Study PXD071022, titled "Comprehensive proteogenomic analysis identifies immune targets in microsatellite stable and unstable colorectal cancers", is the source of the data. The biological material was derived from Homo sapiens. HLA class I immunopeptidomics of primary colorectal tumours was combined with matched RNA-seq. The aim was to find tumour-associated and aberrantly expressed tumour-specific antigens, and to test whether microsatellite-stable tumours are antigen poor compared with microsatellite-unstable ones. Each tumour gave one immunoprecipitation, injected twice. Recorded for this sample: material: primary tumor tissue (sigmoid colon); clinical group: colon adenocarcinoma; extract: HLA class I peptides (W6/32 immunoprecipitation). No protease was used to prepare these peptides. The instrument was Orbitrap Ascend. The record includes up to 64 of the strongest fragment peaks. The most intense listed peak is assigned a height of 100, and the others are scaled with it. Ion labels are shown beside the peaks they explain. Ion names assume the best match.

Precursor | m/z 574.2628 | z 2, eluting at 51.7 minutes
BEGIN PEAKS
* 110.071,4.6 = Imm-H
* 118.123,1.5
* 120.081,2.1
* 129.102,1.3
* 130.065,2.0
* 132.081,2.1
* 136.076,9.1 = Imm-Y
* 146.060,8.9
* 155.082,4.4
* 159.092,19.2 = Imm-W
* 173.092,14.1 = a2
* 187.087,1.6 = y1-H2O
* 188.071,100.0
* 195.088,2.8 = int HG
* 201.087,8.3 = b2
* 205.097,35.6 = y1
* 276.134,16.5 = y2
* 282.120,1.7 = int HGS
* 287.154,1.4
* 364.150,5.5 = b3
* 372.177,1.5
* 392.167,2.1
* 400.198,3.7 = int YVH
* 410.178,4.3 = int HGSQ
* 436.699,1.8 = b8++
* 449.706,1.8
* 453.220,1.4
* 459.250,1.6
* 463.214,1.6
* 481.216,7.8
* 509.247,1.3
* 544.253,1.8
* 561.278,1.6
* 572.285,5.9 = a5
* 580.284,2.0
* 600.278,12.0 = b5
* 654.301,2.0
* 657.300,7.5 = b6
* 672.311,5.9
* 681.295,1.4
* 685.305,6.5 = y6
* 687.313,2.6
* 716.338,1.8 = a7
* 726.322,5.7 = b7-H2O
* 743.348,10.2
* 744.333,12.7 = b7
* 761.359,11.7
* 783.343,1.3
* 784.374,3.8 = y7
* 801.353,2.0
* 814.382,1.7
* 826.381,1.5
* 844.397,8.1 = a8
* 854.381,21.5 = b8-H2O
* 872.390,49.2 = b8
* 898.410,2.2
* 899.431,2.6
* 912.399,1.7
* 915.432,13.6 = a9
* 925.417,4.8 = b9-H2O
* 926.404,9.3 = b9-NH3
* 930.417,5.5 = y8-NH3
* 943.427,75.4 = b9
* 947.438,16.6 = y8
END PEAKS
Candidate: AEYVHGSQAW
Confidence: firm
Modified residues: none | Precursor error: +1.4 ppm | Share of listed intensity explained: 67% | Bond coverage: 8 of 9 | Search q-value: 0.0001 | Neutral mass: 1146.511 Da